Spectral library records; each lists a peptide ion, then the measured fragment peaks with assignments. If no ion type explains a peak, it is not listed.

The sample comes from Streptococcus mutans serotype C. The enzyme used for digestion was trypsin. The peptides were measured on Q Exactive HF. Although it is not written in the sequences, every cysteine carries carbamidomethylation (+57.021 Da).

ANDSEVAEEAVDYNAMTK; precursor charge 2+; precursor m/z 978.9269
[
Peak: 186.087, Intensity: 248 b2+
Peak: 230.077, Intensity: 179 internal ND
Peak: 301.112, Intensity: 271 b3+
Peak: 332.108, Intensity: 158 internal DSE
Peak: 370.137, Intensity: 169 b4-H2O+
Peak: 379.200, Intensity: 164 y3+
Peak: 517.190, Intensity: 212 b5+
Peak: 564.280, Intensity: 180 y5+
Peak: 727.341, Intensity: 704 y6+
Peak: 842.366, Intensity: 822 y7+
Peak: 941.434, Intensity: 284 y8+
Peak: 1012.477, Intensity: 690 y9+
Peak: 1141.510, Intensity: 294 y10+
Peak: 1270.564, Intensity: 469 y11+
Peak: 1341.603, Intensity: 1000 y12+
Peak: 1440.641, Intensity: 714 y13+
]
Est. probability: 0.99

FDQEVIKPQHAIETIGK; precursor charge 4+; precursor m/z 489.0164
[
Peak: 147.113, Intensity: 1000 y1+
Peak: 186.124, Intensity: 201 y2-H2O+
Peak: 201.123, Intensity: 153 y4-NH3++
Peak: 204.134, Intensity: 580 y2+
Peak: 235.107, Intensity: 252 a2+
Peak: 263.101, Intensity: 151 b2+
Peak: 317.217, Intensity: 97 y3+
Peak: 418.265, Intensity: 199 y4+
Peak: 434.745, Intensity: 92 y8++
Peak: 520.200, Intensity: 73 b4+
Peak: 547.305, Intensity: 724 y5+
Peak: 611.349, Intensity: 194 y11++
Peak: 660.400, Intensity: 285 y6+
Peak: 667.887, Intensity: 66 y12++
Peak: 668.391, Intensity: 85 y12++ iso1
Peak: 731.428, Intensity: 237 y7+
Peak: 781.946, Intensity: 86 y14++
Peak: 860.446, Intensity: 78 b7+
Peak: 868.481, Intensity: 264 y8+
Peak: 1093.600, Intensity: 393 y10+
]
Est. probability: 0.99

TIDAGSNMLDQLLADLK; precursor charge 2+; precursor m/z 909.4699
[
Peak: 129.102, Intensity: 63 y1-H2O+
Peak: 130.086, Intensity: 46 y1-NH3+
Peak: 147.113, Intensity: 99 y1+
Peak: 159.076, Intensity: 49 internal DA-CO
Peak: 187.071, Intensity: 80 internal DA
Peak: 187.144, Intensity: 1000 a2+
Peak: 197.129, Intensity: 20 b2-H2O+
Peak: 201.123, Intensity: 24 internal ID-CO
Peak: 202.081, Intensity: 16 internal SN
Peak: 215.139, Intensity: 216 b2+
Peak: 229.118, Intensity: 56 internal ID
Peak: 242.187, Intensity: 12 y2-H2O+
Peak: 244.093, Intensity: 105 internal DQ
Peak: 246.091, Intensity: 11 internal NM
Peak: 259.104, Intensity: 25 internal GSN
Peak: 260.197, Intensity: 243 y2+
Peak: 300.155, Intensity: 54 internal IDA
Peak: 312.156, Intensity: 36 b3-H2O+
Peak: 330.166, Intensity: 305 b3+
Peak: 331.123, Intensity: 20 internal DAGS
Peak: 357.175, Intensity: 83 internal LDQ
Peak: 375.224, Intensity: 155 y3+
Peak: 383.193, Intensity: 19 b4-H2O+
Peak: 390.142, Intensity: 11 internal GSNM
Peak: 401.201, Intensity: 27 b4+
Peak: 413.240, Intensity: 29 internal LLAD
Peak: 440.211, Intensity: 36 b5-H2O+
Peak: 446.260, Intensity: 223 y4+
Peak: 470.260, Intensity: 47 internal LDQL
Peak: 559.345, Intensity: 213 y5+
Peak: 641.288, Intensity: 20 b7-H2O+
Peak: 659.297, Intensity: 20 b7+
Peak: 672.429, Intensity: 113 y6+
Peak: 772.332, Intensity: 27 b8-H2O+
Peak: 783.468, Intensity: 67 y7-NH3+
Peak: 790.336, Intensity: 31 b8+
Peak: 800.487, Intensity: 127 y7+
Peak: 885.413, Intensity: 11 b9-H2O+
Peak: 915.516, Intensity: 275 y8+
Peak: 1028.607, Intensity: 252 y9+
Peak: 1159.640, Intensity: 141 y10+
Peak: 1256.652, Intensity: 20 y11-NH3+
Peak: 1273.678, Intensity: 110 y11+
Peak: 1360.711, Intensity: 75 y12+
Peak: 1399.717, Intensity: 11 y13-H2O+
Peak: 1417.733, Intensity: 167 y13+
Peak: 1488.767, Intensity: 75 y14+
Peak: 1585.780, Intensity: 11 y15-H2O+
Peak: 1586.781, Intensity: 27 y15-NH3+
Peak: 1603.800, Intensity: 134 y15+
]
Est. probability: 0.99

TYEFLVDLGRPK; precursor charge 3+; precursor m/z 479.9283
[
Peak: 102.055, Intensity: 31 immonium E
Peak: 120.081, Intensity: 387 immonium F
Peak: 129.102, Intensity: 285 y1-H2O+
Peak: 130.086, Intensity: 41 y1-NH3+
Peak: 136.075, Intensity: 371 immonium Y
Peak: 143.117, Intensity: 353 internal LG-CO
Peak: 147.112, Intensity: 141 y1+
Peak: 171.112, Intensity: 112 internal LG
Peak: 201.122, Intensity: 106 internal DL-CO
Peak: 229.118, Intensity: 54 internal DL
Peak: 233.164, Intensity: 114 internal FL-CO
Peak: 237.122, Intensity: 1000 a2+
Peak: 244.165, Intensity: 52 y2+
Peak: 249.121, Intensity: 277 internal EF-CO
Peak: 261.159, Intensity: 55 internal FL
Peak: 265.117, Intensity: 220 b2+
Peak: 277.117, Intensity: 281 internal EF
Peak: 293.111, Intensity: 126 internal YE
Peak: 372.190, Intensity: 30 internal EFL-H2O
Peak: 390.200, Intensity: 37 internal EFL
Peak: 392.734, Intensity: 32 y7++
Peak: 394.158, Intensity: 95 b3+
Peak: 442.235, Intensity: 44 internal DLGR
Peak: 457.285, Intensity: 261 y4+
Peak: 541.224, Intensity: 31 b4+
Peak: 570.370, Intensity: 385 y5+
Peak: 685.395, Intensity: 611 y6+
Peak: 784.466, Intensity: 430 y7+
Peak: 897.541, Intensity: 139 y8+
]
Est. probability: 0.99

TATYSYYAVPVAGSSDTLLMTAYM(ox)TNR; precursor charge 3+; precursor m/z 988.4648
[
Peak: 235.107, Intensity: 38 internal YA
Peak: 256.130, Intensity: 224 b3-H2O+
Peak: 268.165, Intensity: 181 internal AVP
Peak: 274.140, Intensity: 63 b3+
Peak: 289.161, Intensity: 43 y2+
Peak: 325.187, Intensity: 59 internal PVAG
Peak: 390.207, Intensity: 210 y3+
Peak: 396.155, Intensity: 61 internal YSY-H2O
Peak: 412.217, Intensity: 48 internal PVAGS
Peak: 414.164, Intensity: 131 internal YSY
Peak: 419.192, Intensity: 104 b4-H2O+
Peak: 467.192, Intensity: 93 internal MTAY
Peak: 473.243, Intensity: 95 y4-CH4SO+
Peak: 485.200, Intensity: 104 internal SYYA
Peak: 506.224, Intensity: 102 b5-H2O+
Peak: 537.245, Intensity: 141 y4+
Peak: 636.311, Intensity: 276 y5-CH4SO+
Peak: 669.289, Intensity: 150 b6-H2O+
Peak: 687.301, Intensity: 46 b6+
Peak: 700.306, Intensity: 429 y5+
Peak: 707.345, Intensity: 256 y6-CH4SO+
Peak: 771.345, Intensity: 428 y6+
Peak: 808.396, Intensity: 509 y7-CH4SO+
Peak: 830.373, Intensity: 106 y15-NH3++
Peak: 832.343, Intensity: 153 b7-H2O+
Peak: 850.368, Intensity: 38 b7+
Peak: 872.391, Intensity: 613 y7+
Peak: 874.388, Intensity: 91 y16++
Peak: 903.389, Intensity: 280 b8-H2O+
Peak: 921.398, Intensity: 145 b8+
Peak: 939.437, Intensity: 650 y8-CH4SO+
Peak: 972.449, Intensity: 46 y18++
Peak: 1002.459, Intensity: 189 b9-H2O+
Peak: 1003.434, Intensity: 1000 y8+
Peak: 1020.460, Intensity: 135 b9+
Peak: 1052.515, Intensity: 485 y9-CH4SO+
Peak: 1098.505, Intensity: 51 y9-H2O+
Peak: 1116.516, Intensity: 562 y9+
Peak: 1165.591, Intensity: 113 y10-CH4SO+
Peak: 1229.589, Intensity: 143 y10+
Peak: 1266.649, Intensity: 106 y11-CH4SO+
Peak: 1330.623, Intensity: 142 y11+
Peak: 1445.651, Intensity: 60 y12+
Peak: 1468.693, Intensity: 48 y13-CH4SO+
Peak: 1532.685, Intensity: 51 y13+
Peak: 1658.726, Intensity: 45 y15-H2O+
Peak: 1676.741, Intensity: 114 y15+
Peak: 1747.771, Intensity: 129 y16+
Peak: 1943.895, Intensity: 49 y18+
]
Est. probability: 0.99